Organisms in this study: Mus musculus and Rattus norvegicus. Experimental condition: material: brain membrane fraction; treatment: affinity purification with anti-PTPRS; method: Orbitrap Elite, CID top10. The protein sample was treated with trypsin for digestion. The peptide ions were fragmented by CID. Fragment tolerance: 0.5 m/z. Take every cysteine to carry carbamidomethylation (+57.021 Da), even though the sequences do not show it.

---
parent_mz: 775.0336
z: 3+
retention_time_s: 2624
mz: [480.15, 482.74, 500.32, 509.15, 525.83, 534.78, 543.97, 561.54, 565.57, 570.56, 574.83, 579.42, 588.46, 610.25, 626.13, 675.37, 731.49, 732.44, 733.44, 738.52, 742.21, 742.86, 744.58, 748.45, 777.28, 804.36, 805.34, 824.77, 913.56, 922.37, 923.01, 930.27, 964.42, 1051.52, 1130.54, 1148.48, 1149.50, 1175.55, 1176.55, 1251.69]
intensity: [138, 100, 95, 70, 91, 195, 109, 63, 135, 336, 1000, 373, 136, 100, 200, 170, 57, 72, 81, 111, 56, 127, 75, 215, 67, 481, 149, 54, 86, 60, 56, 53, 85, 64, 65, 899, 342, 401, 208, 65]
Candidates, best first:
- RLNYQTPGSSAPSCPNISSMR (confidence 0.90)
Mods: only the fixed ones
Chemical formula: C95H155N31O33S2
Theoretical neutral mass: 2322.0845 Da
Explained intensity: 72%
Backbone bonds with an ion: 8 of 20
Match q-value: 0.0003
Annotation: 480.15 = y4 | 804.36 = y7 | 964.42 = y8 | 482.74 = y8++ | 1051.52 = y9 | 1148.48 = y10 | 574.83 = y10++ | 610.25 = y11++ | 824.77 = y16++ | 675.37 = b5 | 509.15 = b9++ | 1175.55 = b11 | 588.46 = b11++ | 922.37 = b17++ | 1130.54 = y10-H2O | 543.97 = b10-H2O++ | 579.42 = b11-H2O++ | 748.45 = a6 | 805.34 = y7 isotope | 1149.50 = y10 isotope | 1176.55 = b11 isotope